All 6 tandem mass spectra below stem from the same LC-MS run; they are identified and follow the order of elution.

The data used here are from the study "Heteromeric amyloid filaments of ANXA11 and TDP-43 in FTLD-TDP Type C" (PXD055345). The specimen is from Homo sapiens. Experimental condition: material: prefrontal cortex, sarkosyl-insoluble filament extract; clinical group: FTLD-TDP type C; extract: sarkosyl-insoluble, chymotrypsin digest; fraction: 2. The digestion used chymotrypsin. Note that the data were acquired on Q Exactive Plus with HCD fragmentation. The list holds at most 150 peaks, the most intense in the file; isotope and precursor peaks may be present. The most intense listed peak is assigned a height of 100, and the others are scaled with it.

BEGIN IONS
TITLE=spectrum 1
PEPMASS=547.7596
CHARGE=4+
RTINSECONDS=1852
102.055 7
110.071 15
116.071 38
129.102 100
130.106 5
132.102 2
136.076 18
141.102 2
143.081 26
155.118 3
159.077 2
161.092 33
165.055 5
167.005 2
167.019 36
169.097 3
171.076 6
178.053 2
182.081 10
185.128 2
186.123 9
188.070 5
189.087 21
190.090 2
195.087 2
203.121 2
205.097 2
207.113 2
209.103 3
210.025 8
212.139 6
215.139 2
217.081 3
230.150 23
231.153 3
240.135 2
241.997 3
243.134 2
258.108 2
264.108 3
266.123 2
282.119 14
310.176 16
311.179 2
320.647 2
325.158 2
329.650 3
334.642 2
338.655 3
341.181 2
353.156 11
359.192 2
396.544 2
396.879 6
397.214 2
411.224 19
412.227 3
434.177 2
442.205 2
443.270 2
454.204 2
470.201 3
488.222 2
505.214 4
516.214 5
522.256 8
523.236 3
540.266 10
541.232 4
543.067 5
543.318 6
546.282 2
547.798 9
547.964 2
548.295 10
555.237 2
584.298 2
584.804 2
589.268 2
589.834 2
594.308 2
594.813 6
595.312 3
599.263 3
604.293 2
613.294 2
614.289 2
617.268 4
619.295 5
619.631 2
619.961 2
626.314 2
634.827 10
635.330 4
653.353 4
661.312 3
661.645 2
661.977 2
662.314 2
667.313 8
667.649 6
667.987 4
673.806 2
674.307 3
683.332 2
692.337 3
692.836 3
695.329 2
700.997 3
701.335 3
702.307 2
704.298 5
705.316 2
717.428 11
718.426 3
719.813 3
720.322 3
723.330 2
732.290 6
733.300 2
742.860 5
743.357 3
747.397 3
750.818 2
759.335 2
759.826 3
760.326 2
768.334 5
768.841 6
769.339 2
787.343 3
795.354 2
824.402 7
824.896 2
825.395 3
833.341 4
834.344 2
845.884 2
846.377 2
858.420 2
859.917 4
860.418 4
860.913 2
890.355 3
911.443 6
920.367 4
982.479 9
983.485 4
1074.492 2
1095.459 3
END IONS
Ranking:
1. STSGHAYTDTGKASGNLETKY (99%)
Order not shown by the fragments: S3-G4, G11-K12, G15-N16
Marked peaks: a2 (161.092), b2 (189.087), y3 (411.224), immonium Y (136.076), y2 (310.176), immonium H (110.071), int(SGH) (282.119), int(SGHA) (353.156), y1 (182.081), y4 (540.266), y12²⁺ (634.827), y9 (982.479), y4-H2O (522.256), y19³⁺ (667.313), immonium E (102.055), y7 (824.402), y8 (911.443), b16²⁺ 13C (768.841), y19³⁺ 13C (667.649), b2-H2O (171.076), b7 (704.298), y14²⁺ (742.860), y17³⁺ (619.295), b16²⁺ (768.334), y12²⁺ 13C (635.330), y19³⁺ 13C2 (667.987), y16²⁺ 13C (860.418), b9 (920.367), y9 13C (983.485), y16²⁺ (859.917), b6 (541.232), y5 (653.353), y3 13C (412.227), b16-NH3²⁺ (759.826), b5 (470.201), y20³⁺ (700.997), int(SGH-H2O) (264.108), y13²⁺ 13C (692.836), b8-H2O (787.343), y13²⁺ (692.337), y20³⁺ 13C (701.335), y14²⁺ 13C (743.357), b14-H2O²⁺ 13C (674.307), y4-NH3 (523.236), y13-H2O²⁺ (683.332), b16²⁺ 13C2 (769.339), y17³⁺ 13C2 (619.961), y17³⁺ 13C (619.631), b14-H2O²⁺ (673.806), y2 13C (311.179), y11²⁺ (584.298), a5 (442.205), y12-NH3²⁺ (626.314), y11²⁺ 13C (584.804), b16-H2O²⁺ (759.335), b2 13C (190.090), b15-H2O²⁺ (702.307), int(ETK-H2O) (341.181), int(ETK) (359.192), b3-H2O (258.108), y16²⁺ 13C2 (860.913), int(GHA) (266.123), b16-NH3²⁺ 13C (760.326)

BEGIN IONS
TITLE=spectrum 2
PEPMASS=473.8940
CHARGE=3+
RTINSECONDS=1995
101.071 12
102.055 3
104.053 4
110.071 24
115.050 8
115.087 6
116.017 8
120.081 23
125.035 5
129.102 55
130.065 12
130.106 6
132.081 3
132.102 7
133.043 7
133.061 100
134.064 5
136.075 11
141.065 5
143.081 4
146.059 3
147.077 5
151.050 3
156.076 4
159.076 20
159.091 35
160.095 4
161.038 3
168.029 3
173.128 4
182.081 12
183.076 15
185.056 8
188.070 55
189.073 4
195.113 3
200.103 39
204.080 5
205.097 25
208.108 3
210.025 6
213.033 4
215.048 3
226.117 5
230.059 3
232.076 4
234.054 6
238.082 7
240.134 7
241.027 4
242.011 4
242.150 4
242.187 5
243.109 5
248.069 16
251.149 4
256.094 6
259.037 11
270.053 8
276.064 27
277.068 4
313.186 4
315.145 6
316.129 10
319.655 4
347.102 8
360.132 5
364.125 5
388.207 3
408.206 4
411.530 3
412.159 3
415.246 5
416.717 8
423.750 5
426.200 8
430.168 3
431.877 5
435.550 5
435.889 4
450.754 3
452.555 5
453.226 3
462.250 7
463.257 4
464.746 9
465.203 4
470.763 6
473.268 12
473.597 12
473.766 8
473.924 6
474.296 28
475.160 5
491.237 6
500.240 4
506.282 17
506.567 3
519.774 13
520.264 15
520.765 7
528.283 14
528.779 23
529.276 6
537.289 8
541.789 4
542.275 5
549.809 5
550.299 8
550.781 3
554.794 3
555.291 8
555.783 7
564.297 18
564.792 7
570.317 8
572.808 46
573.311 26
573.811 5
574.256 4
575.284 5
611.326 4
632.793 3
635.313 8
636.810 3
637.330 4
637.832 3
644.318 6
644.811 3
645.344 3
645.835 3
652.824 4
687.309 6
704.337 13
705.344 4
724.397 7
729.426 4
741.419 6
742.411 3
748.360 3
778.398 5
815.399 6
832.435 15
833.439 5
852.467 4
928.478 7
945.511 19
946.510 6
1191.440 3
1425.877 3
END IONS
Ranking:
1. DC[Carbamidomethyl]AQLKEKNQW (99%)
Order not shown by the fragments: E7-Q10
Marked peaks: y9²⁺ (572.808), immonium W (159.091), b2 (276.064), y9²⁺ 13C (573.311), y1 (205.097), y8-NH3²⁺ (528.779), y7 (945.511), y9-NH3²⁺ (564.297), a2 (248.069), y6 (832.435), y8-H2O²⁺ (528.283), y5 (704.337), immonium Q (101.071), y2-NH3 (316.129), y7-NH3²⁺ (464.746), b3 (347.102), y8²⁺ (537.289), y6²⁺ (416.717), immonium C(cam) (133.043), y7-NH3 (928.478), y2-H2O (315.145), y5-NH3 (687.309), y8-NH3²⁺ 13C (529.276), y7 13C (946.510), y6-NH3 (815.399), y10-NH3²⁺ (644.318), int(C[Carbamidomethyl]AQ) (360.132), y10³⁺ (435.550), y9²⁺ 13C2 (573.811), y6 13C (833.439), int(AQL) (313.186), y6-NH3²⁺ (408.206), y10²⁺ (652.824), y5 13C (705.344), b2 13C (277.068), immonium W 13C (160.095), y3-NH3 (430.168), immonium E (102.055)

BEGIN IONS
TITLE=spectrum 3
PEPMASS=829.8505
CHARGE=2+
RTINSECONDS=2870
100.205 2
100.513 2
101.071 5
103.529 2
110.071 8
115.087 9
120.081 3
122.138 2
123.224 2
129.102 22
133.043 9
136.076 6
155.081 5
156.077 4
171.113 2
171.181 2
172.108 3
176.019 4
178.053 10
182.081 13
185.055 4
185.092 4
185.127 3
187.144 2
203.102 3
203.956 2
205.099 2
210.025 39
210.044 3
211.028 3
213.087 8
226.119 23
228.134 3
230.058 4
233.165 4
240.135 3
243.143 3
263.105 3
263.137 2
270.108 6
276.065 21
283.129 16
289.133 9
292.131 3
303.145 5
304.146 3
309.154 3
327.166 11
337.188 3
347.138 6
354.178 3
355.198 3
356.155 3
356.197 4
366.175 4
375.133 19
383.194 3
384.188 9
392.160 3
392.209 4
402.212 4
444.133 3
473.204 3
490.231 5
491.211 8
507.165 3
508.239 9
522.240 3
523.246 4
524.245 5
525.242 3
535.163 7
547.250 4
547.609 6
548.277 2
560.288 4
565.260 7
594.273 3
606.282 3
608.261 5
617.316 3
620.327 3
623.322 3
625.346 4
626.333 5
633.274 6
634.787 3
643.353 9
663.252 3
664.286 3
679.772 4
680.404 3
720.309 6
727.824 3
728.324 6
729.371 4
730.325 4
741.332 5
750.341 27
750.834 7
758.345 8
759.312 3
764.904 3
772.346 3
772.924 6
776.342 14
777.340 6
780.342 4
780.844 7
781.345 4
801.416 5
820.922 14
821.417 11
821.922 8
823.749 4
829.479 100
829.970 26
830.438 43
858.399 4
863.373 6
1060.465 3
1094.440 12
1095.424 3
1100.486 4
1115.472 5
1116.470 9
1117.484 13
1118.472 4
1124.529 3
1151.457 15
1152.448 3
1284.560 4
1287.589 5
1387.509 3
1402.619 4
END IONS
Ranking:
1. C[Carbamidomethyl]DVC[Carbamidomethyl]KISC[Carbamidomethyl]AGPQTY (99%)
Order not shown by the fragments: C1-D2, C8-A9, P11-Q12
Marked peaks: int(AGP) (226.119), b2 (276.065), b3 (375.133), y2 (283.129), b10 (1151.457), b6 (776.342), y1 (182.081), b9 (1094.440), int(PQT) (327.166), a1 (133.043), y4 (508.239), int(GPQT) (384.188), y4-NH3 (491.211), y5 (565.260), b4 (535.163), b6 13C (777.340), immonium Y (136.076), b7 (863.373), a3 (347.138), immonium Q (101.071), y4-H2O (490.231), y11 (1284.560), y5-H2O (547.250), a4 (507.165), y10 (1124.529), b5 (663.252), b6-NH3 (759.312), int(PQT-H2O) (309.154), int(AGPQ) (354.178)

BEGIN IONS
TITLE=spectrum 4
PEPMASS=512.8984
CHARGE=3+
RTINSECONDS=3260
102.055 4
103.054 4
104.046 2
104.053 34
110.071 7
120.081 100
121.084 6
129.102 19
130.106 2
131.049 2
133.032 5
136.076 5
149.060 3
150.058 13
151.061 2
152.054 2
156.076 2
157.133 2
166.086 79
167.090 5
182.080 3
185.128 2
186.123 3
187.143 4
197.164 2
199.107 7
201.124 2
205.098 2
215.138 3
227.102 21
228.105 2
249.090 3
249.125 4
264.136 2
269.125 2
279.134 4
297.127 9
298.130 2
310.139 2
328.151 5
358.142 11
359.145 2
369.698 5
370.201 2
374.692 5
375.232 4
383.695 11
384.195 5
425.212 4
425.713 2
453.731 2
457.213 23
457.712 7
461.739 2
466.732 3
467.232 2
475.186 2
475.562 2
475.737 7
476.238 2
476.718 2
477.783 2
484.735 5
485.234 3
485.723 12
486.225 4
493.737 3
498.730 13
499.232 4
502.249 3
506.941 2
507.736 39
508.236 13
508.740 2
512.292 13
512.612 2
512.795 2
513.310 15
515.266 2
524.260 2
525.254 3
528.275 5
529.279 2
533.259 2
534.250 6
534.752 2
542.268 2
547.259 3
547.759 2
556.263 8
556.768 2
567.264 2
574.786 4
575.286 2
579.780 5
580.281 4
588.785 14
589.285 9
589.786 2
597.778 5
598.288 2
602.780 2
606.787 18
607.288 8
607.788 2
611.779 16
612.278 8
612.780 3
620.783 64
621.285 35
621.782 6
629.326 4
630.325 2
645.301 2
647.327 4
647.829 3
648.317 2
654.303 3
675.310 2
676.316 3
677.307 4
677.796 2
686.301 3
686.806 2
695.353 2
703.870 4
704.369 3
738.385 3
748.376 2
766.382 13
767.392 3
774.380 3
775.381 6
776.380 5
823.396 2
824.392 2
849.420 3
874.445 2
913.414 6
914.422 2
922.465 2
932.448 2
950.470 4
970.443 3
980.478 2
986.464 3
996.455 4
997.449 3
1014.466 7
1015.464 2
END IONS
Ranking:
1. ERLETHM[Oxidation]TPEMF (99%)
Order not shown by the fragments: E1-E4
Marked peaks: immonium F (120.081), y1 (166.086), b10²⁺ (620.783), b8²⁺ (507.736), b10²⁺ 13C (621.285), immonium M (104.053), b7²⁺ (457.213), int(PE) (227.102), b10-H2O²⁺ (611.779), b6 (766.382), b8²⁺ 13C (508.236), b8-H2O²⁺ (498.730), int(PEM) (358.142), b6²⁺ (383.695), y2 (297.127), b10-H2O²⁺ 13C (612.278), b9²⁺ (556.263), b8 (1014.466), int(TP) (199.107), immonium H (110.071), b7²⁺ 13C (457.712), b10²⁺ 13C2 (621.782), immonium F 13C (121.084), b7 (913.414), y1 13C (167.090), b6-H2O²⁺ (374.692), b4 (528.275), b6²⁺ 13C (384.195), int(TPE) (328.151), b8-H2O²⁺ 13C (499.232), b5 (629.326), b8-CH4SO (950.470), b8-H2O (996.455), a1 (102.055), a6 (738.385), b11²⁺ (686.301), b6 13C (767.392), b9-H2O²⁺ (547.259), b7-CH4SO (849.420), a8 (986.464), b10-H2O²⁺ 13C2 (612.780), int(M[Oxidation]T) (249.090), b8 13C (1015.464), b8²⁺ 13C2 (508.740), b11²⁺ 13C (686.806), b5 13C (630.325), int(PEM) 13C (359.145), b2-NH3 (269.125), b4 13C (529.279), b9²⁺ 13C (556.768), b9-H2O²⁺ 13C (547.759), b7 13C (914.422), int(PE) 13C (228.105), int(TPE-H2O) (310.139), b11-NH3²⁺ (677.796), int(M[Oxidation]TPE) (475.186), b6-H2O (748.376), y2 13C (298.130)

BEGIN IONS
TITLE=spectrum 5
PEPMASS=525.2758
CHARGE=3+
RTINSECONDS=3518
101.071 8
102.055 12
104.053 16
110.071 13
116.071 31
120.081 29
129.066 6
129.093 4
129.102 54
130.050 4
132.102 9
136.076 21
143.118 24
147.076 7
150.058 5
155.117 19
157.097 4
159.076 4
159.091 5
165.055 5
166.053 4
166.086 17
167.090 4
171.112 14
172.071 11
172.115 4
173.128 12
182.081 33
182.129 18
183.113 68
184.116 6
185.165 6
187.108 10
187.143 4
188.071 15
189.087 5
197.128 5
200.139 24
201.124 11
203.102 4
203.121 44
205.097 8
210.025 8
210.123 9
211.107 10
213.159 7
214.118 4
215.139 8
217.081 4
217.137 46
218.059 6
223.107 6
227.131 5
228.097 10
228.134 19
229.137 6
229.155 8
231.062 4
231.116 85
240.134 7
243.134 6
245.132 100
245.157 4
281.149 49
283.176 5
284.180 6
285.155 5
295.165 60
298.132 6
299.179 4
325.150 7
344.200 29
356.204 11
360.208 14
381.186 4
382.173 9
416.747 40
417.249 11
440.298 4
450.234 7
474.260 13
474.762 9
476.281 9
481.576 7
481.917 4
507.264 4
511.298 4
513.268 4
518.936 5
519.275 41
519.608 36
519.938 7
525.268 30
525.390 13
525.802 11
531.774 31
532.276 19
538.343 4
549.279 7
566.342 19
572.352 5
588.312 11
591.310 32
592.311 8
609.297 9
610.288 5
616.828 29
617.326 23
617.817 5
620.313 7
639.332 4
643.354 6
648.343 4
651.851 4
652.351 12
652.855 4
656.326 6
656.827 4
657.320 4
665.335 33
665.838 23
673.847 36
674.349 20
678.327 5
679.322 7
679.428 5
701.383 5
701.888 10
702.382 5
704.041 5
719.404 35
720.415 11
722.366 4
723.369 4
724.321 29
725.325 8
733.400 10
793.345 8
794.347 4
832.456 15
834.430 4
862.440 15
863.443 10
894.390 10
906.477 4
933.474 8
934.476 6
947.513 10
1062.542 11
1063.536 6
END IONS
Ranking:
1. QVNGLDDIKDRSTL (99%)
Order not shown by the fragments: Q1-V2, R11-T13
Marked peaks: precursor-H2O³⁺ (519.275), y7²⁺ (416.747), precursor-H2O³⁺ 13C (519.608), y12²⁺ (673.847), y6 (719.404), y12-NH3²⁺ (665.335), y5 (591.310), y9²⁺ (531.774), y11²⁺ (616.828), b7-H2O (724.321), a2 (200.139), y12-NH3²⁺ 13C (665.838), y11²⁺ 13C (617.326), y12²⁺ 13C (674.349), b2 (228.134), y9²⁺ 13C (532.276), y6²⁺ (360.208), y8²⁺ (474.260), y9 (1062.542), y7²⁺ 13C (417.249), y10²⁺ (588.312), y8 (947.513), b2-NH3 (211.107), b4-NH3 (382.173), b2-H2O (210.123), y1 (132.102), y8²⁺ 13C (474.762), y4 (476.281), b6-H2O (609.297), a1 (101.071), y5 13C (592.311), y2-H2O (215.139), b7-H2O 13C (725.325), b3-NH3 (325.150), precursor-H2O³⁺ 13C2 (519.938), b2 13C (229.137), int(NGL) (285.155), b6-NH3 (610.288), b4-H2O (381.186)

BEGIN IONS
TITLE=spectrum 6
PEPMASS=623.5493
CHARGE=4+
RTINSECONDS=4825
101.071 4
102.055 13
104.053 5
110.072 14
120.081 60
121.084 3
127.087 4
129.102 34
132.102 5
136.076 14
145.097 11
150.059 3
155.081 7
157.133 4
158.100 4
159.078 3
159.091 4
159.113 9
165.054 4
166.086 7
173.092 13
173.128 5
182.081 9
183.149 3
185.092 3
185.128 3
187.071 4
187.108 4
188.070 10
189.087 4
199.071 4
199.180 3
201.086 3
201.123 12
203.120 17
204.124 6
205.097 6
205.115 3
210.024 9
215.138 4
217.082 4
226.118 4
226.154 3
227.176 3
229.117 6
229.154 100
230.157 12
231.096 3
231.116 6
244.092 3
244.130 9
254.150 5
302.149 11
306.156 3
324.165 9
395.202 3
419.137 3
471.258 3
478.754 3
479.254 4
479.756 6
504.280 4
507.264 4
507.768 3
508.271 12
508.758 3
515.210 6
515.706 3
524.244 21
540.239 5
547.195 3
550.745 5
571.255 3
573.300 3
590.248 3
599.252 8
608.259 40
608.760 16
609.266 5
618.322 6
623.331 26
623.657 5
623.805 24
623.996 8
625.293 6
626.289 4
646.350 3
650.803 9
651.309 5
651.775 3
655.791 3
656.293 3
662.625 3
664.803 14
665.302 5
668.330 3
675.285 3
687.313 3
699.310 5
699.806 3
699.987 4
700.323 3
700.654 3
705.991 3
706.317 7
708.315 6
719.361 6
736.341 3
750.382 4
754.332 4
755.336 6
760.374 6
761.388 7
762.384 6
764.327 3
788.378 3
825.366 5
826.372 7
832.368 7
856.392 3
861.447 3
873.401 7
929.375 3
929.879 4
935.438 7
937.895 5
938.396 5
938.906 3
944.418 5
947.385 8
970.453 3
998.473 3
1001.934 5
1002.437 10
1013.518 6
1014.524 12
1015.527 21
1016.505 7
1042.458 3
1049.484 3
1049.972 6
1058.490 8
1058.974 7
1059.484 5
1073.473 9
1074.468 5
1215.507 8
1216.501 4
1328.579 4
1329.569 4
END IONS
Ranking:
1. SVHTDKESSEDISETNDKLFPL (99%)
Order not shown by the fragments: S1-V2, T4-D5, E7-E10, E14-D17
Marked peaks: y2 (229.154), immonium F (120.081), b11²⁺ (608.259), b11²⁺ 13C (608.760), b12²⁺ (664.803), immonium H (110.072), immonium E (102.055), y2 13C (230.157), b18²⁺ 13C (1002.437), b3 (324.165), a2 (159.113), b19²⁺ (1058.490), b11-H2O²⁺ (599.252), b11 (1215.507), b13²⁺ (708.315), b19-NH3²⁺ (1049.972), b13-H2O²⁺ (699.310), b17²⁺ (937.895), b10²⁺ (550.745), b5 (540.239), b18²⁺ (1001.934), y1 (132.102), b11²⁺ 13C2 (609.266), b12²⁺ 13C (665.302), b17²⁺ 13C (938.396), int(DKLF) (504.280), b12 (1328.579), b17-NH3²⁺ 13C (929.879), b2 (187.108), b11 13C (1216.501), b12-H2O²⁺ (655.791), b19-H2O²⁺ (1049.484), b17-NH3²⁺ (929.375), b3-H2O (306.156), b19³⁺ (705.991), b12-H2O²⁺ 13C (656.293), int(NDKL) (471.258), int(SSED) (419.137), immonium F 13C (121.084), b13-H2O²⁺ 13C (699.806), b6 (668.330), b14-NH3²⁺ (764.327), y10-H2O²⁺ (573.300)